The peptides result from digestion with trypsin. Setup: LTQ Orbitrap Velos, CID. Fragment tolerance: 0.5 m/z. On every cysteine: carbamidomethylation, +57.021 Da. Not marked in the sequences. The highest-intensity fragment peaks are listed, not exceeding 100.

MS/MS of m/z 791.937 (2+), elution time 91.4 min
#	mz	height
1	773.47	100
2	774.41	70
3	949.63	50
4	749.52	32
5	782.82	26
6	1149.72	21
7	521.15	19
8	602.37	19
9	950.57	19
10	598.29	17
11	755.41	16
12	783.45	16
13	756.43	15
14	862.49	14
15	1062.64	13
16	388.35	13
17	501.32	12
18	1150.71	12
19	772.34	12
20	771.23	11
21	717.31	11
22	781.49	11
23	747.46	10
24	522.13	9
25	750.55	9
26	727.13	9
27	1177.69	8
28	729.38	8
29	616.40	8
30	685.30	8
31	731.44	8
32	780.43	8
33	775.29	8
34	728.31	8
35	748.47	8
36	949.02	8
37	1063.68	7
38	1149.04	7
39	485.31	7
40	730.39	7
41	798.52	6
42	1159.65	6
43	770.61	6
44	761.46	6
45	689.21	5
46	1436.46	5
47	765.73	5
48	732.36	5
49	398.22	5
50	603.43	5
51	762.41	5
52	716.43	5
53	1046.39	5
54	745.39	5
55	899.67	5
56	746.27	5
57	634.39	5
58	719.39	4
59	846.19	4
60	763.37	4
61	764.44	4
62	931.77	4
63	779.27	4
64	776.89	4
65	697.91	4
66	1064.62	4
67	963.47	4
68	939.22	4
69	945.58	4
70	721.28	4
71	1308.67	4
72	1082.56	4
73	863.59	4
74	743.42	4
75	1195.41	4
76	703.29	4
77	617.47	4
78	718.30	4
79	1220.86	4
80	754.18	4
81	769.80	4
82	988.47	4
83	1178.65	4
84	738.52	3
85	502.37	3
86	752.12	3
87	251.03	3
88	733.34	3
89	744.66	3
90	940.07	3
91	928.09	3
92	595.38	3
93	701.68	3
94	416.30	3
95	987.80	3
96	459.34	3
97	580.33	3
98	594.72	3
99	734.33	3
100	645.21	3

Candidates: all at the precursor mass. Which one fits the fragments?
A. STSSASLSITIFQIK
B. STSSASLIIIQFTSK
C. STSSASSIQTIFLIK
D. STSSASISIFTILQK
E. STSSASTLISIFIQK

Option D.

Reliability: 0.99
Interpreted peaks: y3 (388.35) | y4 (501.32) | y5 (602.37) | y6 (749.52) | y7 (862.49) | y8 (949.63) | y9 (1062.64) | y10 (1149.72) | y13^2 (697.91) | b6 (521.15) | b7 (634.39) | b8 (721.28) | b11 (1082.56) | b13 (1308.67) | y6-18 (731.44) | b7-18 (616.40) | b8-18 (703.29) | b10-18 (963.47) | b12-18 (1177.69) | precursor-18^2 (782.82) | y4 iso1 (502.37) | y5 iso1 (603.43) | b7-18 iso1 (617.47) | y6 iso1 (750.55) | y7 iso1 (863.59) | y8 iso1 (950.57) | y9 iso1 (1063.68) | y10 iso1 (1150.71) | b12-18 iso1 (1178.65)